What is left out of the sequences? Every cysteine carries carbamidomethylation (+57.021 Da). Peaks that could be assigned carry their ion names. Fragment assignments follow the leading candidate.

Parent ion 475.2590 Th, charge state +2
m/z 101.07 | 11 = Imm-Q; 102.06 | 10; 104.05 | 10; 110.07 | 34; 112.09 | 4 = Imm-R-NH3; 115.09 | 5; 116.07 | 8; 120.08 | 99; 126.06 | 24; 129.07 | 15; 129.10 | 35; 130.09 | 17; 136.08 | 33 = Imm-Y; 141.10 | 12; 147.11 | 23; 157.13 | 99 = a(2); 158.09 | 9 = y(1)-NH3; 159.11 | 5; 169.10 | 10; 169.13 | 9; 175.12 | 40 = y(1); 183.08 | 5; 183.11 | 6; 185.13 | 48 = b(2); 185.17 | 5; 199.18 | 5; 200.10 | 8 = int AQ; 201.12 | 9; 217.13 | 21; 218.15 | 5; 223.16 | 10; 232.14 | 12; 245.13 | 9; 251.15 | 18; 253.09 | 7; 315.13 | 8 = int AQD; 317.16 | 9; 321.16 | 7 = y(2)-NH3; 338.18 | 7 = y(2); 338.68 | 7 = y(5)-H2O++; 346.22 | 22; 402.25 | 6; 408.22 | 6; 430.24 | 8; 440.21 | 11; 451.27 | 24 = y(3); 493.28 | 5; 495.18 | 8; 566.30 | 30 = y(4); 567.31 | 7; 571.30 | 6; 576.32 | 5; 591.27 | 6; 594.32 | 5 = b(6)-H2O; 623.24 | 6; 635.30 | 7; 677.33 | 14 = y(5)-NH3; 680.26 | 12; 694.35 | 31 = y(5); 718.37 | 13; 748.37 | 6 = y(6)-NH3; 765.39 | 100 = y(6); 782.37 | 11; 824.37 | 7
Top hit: ALAQDLYR 0.99
PTMs: none | Theoretical neutral mass: 948.5029 Da | Error: +0.6 ppm | Explained intensity: 46% | Source protein: glutamine--fructose-6-phosphate transaminase (isomerizing) (101743496, A0A8R2ALC1) | Precursor neutral mass: 948.503 Da

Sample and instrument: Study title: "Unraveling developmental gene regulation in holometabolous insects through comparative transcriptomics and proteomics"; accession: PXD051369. The sample material stems from Bombyx mori. The sample: material: whole animal; time: egg, freshly laid (white); stage: egg. Digest: trypsin. Acquired on Orbitrap Exploris 480 with HCD.